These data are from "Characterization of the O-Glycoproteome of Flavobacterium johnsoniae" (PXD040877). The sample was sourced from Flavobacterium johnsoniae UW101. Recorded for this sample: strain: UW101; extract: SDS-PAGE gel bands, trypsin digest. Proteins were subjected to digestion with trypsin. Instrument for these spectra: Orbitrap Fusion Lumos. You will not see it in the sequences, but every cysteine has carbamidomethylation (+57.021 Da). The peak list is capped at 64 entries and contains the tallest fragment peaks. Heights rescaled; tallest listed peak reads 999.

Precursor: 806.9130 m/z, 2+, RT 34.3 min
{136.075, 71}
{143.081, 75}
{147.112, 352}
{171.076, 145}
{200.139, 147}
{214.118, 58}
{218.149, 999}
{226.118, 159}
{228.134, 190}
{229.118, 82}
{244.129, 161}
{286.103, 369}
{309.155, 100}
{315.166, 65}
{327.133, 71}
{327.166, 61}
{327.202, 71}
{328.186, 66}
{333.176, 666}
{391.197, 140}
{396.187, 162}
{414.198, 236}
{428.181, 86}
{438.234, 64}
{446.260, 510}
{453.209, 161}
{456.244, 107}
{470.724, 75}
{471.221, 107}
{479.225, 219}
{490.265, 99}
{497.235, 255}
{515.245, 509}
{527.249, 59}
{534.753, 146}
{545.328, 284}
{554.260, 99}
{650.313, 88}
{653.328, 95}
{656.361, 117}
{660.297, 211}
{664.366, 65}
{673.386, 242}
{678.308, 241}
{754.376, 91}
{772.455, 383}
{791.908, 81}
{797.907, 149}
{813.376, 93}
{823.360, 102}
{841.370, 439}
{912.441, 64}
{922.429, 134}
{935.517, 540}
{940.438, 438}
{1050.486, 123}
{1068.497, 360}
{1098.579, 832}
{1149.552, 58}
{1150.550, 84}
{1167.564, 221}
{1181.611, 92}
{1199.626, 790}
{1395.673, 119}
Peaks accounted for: 147.112 y1, 218.149 y2, 333.176 y3, 446.260 y4, 545.328 y5, 673.386 y6, 772.455 y7, 935.517 y8, 1098.579 y9, 1199.626 y10, 664.366 y11^2, 171.076 b2, 286.103 b3, 414.198 b4, 515.245 b5, 678.308 b6, 841.370 b7, 940.438 b8, 470.724 b8^2, 1068.497 b9, 534.753 b9^2, 1167.564 b10, 1395.673 b12, 200.139 y2-H2O, 315.166 y3-H2O, 656.361 y6-NH3, 1181.611 y10-H2O, 396.187 b4-H2O, 497.235 b5-H2O, 660.297 b6-H2O, 823.360 b7-H2O, 922.429 b8-H2O, 1050.486 b9-H2O, 1149.552 b10-H2O, 143.081 a2, 650.313 a6, 813.376 a7, 912.441 a8, 797.907 p-H2O^2, 228.134 int(VQ), 229.118 int(ID), 244.129 int(DK), 327.133 int(YY), 327.202 int(VQV), 328.186 int(VID), 391.197 int(YVQ), 428.181 int(TYY), 456.244 int(QVID), 490.265 int(YVQV), 527.249 int(TYYV), 554.260 int(YYVQ), 136.075 Y immonium
Top candidate: (+26)-SGDKTYYVQVIDAK (probable, 85%); else other (unlikely, 15%)
Modified residues: an acetaldehyde adduct on the N-terminus; Theoretical neutral mass: 1611.8144 Da; Intensity explained: 91%; Bonds covered: 12 of 13; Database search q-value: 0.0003; Source protein: Chromosome partitioning protein ParA (Fjoh_4571, A5FB50); Neutral mass: 1611.811 Da